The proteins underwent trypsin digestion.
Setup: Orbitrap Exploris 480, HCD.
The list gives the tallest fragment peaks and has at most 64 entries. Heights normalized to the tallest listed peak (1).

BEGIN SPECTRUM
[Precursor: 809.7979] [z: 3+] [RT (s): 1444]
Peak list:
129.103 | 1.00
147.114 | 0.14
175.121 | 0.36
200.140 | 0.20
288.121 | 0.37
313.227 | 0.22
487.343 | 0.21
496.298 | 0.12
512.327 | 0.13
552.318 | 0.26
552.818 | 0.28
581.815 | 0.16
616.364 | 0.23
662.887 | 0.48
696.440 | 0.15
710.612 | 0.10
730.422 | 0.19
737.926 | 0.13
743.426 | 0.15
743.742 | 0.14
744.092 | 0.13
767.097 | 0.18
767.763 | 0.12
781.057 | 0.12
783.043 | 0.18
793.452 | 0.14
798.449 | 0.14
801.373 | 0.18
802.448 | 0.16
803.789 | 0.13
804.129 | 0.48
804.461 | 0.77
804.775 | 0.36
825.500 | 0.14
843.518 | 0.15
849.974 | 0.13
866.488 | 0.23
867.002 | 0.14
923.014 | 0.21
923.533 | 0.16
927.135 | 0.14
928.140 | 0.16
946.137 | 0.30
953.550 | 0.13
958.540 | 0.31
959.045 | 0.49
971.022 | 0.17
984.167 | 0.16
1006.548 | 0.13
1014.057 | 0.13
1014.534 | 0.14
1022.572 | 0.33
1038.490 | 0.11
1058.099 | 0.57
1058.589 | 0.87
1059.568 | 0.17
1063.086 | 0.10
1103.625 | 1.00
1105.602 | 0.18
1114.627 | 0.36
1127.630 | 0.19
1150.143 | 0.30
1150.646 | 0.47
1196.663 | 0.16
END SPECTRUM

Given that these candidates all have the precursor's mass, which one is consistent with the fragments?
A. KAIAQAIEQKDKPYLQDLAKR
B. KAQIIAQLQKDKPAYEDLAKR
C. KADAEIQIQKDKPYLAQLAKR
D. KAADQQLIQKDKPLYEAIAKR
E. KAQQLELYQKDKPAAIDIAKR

A fits best.

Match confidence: firm
Peaks accounted for: y1 175.121, b2 200.140, b3 313.227, y4 487.343, b5 512.327, y9^2 552.318, y9^2 M+1 552.818, y10^2 616.364, b12^2 662.887, b7 696.440, y6 730.422, y12^2 737.926, y19^3 743.426, y20^3 767.097, y13-NH3^2 793.452, p-H2O^3 803.789, p-NH3^3 804.129, p-NH3^3 M+1 804.461, y7-H2O 825.500, y7 843.518, y14^2 866.488, y15^2 923.014, b9 953.550, y16^2 958.540, y16^2 M+1 959.045, b17^2 971.022, y17-NH3^2 1014.057, y17^2 1022.572, y18^2 1058.099, b19^2 1063.086, y9 1103.625, y19-H2O^2 1105.602, y19^2 1114.627, y20^2 1150.143, y20^2 M+1 1150.646, b11 1196.663